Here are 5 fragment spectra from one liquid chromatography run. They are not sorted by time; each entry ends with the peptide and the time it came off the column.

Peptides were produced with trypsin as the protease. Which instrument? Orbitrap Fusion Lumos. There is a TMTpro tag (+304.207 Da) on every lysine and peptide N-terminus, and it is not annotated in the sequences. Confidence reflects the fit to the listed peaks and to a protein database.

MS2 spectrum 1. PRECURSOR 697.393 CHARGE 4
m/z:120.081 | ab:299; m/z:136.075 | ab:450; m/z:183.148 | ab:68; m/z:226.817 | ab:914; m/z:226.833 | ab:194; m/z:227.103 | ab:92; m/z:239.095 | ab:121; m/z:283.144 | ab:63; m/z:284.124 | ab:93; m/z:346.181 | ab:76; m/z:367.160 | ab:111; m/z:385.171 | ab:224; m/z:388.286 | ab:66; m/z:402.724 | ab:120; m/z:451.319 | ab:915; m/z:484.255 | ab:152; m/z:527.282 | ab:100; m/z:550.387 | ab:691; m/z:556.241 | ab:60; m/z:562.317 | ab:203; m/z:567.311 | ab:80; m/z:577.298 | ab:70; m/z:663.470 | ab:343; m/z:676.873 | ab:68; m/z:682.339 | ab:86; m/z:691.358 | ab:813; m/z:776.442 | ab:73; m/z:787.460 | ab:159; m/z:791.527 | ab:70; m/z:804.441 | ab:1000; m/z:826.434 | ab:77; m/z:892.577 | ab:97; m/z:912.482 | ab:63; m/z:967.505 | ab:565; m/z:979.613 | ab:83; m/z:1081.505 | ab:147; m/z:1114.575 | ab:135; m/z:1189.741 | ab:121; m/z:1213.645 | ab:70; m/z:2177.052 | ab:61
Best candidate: AADEIYFVPEGTPLSTQLVK
Certainty: 99%
Assigned peaks: 804.44 = b5; 451.32 = y1; 691.36 = b4; 550.39 = y2; 967.51 = b6; 136.08 = Imm-Y; 663.47 = y3; 120.08 = Imm-F; 385.17 = internal-PEGT; 562.32 = b3; 787.46 = y12++; 1114.58 = b7; 1189.74 = y8; 527.28 = internal-PLSTQ; 892.58 = y5; 284.12 = internal-PEG; 227.10 = internal-PE; 979.61 = y6; 776.44 = a5; 1213.65 = b8; 791.53 = y4
Eluted at 86.3 min

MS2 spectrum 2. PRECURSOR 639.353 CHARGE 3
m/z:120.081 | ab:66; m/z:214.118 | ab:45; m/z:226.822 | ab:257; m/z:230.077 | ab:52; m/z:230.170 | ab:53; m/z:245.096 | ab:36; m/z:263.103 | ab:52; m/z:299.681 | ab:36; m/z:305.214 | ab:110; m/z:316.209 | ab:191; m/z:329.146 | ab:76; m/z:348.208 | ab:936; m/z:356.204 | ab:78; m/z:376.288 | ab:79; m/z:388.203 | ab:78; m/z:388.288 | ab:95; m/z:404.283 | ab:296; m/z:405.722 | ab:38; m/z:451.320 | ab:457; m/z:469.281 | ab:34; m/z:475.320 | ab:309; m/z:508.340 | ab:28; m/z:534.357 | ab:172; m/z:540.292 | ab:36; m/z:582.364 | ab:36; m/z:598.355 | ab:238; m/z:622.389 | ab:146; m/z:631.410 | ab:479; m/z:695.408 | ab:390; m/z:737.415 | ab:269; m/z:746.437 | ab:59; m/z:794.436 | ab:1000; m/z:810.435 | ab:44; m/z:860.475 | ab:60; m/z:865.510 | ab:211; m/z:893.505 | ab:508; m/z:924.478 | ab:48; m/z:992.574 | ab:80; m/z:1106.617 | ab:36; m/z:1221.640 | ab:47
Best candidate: VAFDGVVNDPM(+15.99)K
Certainty: 99%
Assigned peaks: 794.44 = b5; 348.21 = y3++; 893.51 = b6; 631.41 = y3-CH4SO; 451.32 = y1; 695.41 = y3; 475.32 = b2; 404.28 = b1; 737.42 = b4; 598.36 = y2; 865.51 = a6; 316.21 = y3-CH4SO++; 534.36 = y2-CH4SO; 622.39 = b3; 305.21 = tag ion; 992.57 = b7; 376.29 = a1; 329.15 = internal-VND; 120.08 = Imm-F; 860.48 = y5-CH4SO; 746.44 = y4-CH4SO; 230.08 = internal-ND; 263.10 = internal-FD; 924.48 = y5; 1221.64 = b9; 214.12 = internal-VN; 810.44 = y4; 405.72 = y4++; 1106.62 = b8; 245.10 = internal-PM(+15.99); 299.68 = y2++
Eluted at 65.9 min

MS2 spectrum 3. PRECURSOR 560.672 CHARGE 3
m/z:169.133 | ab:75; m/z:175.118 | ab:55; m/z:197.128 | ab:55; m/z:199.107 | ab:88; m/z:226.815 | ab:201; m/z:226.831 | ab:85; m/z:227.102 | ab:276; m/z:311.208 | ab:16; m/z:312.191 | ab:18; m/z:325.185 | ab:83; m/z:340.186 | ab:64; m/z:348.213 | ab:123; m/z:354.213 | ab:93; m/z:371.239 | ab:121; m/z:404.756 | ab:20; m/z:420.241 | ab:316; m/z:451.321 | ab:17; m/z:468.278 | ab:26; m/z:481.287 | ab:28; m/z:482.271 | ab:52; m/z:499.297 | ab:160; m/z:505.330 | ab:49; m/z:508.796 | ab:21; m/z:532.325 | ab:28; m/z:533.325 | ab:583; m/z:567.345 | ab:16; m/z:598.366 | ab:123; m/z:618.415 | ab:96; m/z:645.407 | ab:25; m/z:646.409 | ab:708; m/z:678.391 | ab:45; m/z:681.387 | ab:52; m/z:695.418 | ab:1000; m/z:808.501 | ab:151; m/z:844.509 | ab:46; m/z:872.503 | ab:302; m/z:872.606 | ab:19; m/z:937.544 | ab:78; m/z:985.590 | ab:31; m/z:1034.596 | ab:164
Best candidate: DLLPELPVQPVR
Certainty: 99%
Assigned peaks: 695.42 = y6; 646.41 = b3; 533.33 = b2; 420.24 = b1; 872.50 = b5; 227.10 = internal-PE; 1034.60 = y9; 499.30 = y4; 808.50 = y7; 348.21 = y6++; 598.37 = y5; 371.24 = y3; 618.42 = a3; 354.21 = y3-NH3; 199.11 = internal-PE-CO; 325.19 = internal-PVQ; 937.54 = y8; 169.13 = internal-PV-CO; 340.19 = internal-LPE; 197.13 = internal-PV; 175.12 = y1; 482.27 = y4-NH3; 505.33 = a2; 844.51 = a5; 678.39 = y6-NH3; 985.59 = b6; 481.29 = y4-H2O; 508.80 = y9-H2O++; 404.76 = y7++
Eluted at 83.5 min

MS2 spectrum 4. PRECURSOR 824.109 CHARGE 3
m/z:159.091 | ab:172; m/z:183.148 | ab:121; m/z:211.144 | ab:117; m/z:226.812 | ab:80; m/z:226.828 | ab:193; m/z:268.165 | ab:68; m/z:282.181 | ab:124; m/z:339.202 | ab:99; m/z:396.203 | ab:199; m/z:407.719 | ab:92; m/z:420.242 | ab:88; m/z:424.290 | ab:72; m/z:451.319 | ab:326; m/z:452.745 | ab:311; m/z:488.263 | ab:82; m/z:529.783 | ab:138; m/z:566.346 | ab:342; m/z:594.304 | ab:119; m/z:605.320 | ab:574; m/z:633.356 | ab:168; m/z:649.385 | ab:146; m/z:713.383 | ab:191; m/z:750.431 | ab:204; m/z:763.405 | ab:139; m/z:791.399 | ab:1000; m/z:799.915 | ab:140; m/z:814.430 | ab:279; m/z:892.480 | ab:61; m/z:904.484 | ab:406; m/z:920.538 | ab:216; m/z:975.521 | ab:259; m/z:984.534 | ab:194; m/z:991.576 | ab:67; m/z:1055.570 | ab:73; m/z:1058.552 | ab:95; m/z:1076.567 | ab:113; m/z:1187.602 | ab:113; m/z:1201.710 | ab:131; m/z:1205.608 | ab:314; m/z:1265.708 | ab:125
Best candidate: DGQWIATEPLAGLTM(+15.99)DK
Certainty: 99%
Assigned peaks: 791.40 = b4; 605.32 = b3; 904.48 = b5; 566.35 = y2; 451.32 = y1; 1205.61 = b8; 814.43 = y4; 975.52 = b6; 920.54 = y6-CH4SO; 750.43 = y4-CH4SO; 984.53 = y6; 713.38 = y3; 159.09 = Imm-W; 633.36 = y9++; 649.39 = y3-CH4SO; 763.41 = a4; 1201.71 = y9-CH4SO; 1265.71 = y9; 282.18 = internal-PLA; 183.15 = internal-PL-CO; 211.14 = internal-PL; 1187.60 = b8-H2O; 1076.57 = b7; 339.20 = internal-PLAG; 1058.55 = b7-H2O; 407.72 = y4++; 420.24 = b1; 1055.57 = y7; 991.58 = y7-CH4SO
Eluted at 83.9 min

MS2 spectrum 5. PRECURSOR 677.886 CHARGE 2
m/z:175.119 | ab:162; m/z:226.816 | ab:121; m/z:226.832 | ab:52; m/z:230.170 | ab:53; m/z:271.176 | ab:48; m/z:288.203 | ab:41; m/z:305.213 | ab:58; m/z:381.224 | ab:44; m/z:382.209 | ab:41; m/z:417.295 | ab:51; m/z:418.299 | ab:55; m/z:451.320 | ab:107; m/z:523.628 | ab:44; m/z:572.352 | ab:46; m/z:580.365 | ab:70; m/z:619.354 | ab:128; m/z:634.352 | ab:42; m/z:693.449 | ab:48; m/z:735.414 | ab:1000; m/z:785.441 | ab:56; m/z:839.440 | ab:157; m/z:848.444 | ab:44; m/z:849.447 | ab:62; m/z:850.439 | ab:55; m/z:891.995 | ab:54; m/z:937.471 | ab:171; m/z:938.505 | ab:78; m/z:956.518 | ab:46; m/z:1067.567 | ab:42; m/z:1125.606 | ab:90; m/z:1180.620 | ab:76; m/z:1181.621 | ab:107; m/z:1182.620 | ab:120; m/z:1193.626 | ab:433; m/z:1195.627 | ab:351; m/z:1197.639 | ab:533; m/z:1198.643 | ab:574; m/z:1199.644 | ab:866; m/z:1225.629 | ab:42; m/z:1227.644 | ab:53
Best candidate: LSDYGVQLR
Certainty: 99%
Assigned peaks: 735.41 = y6; 937.47 = y8; 175.12 = y1; 305.21 = tag ion; 850.44 = y7; 418.30 = b1; 271.18 = y2-NH3; 572.35 = y5; 1067.57 = b7; 288.20 = y2
Eluted at 63.0 min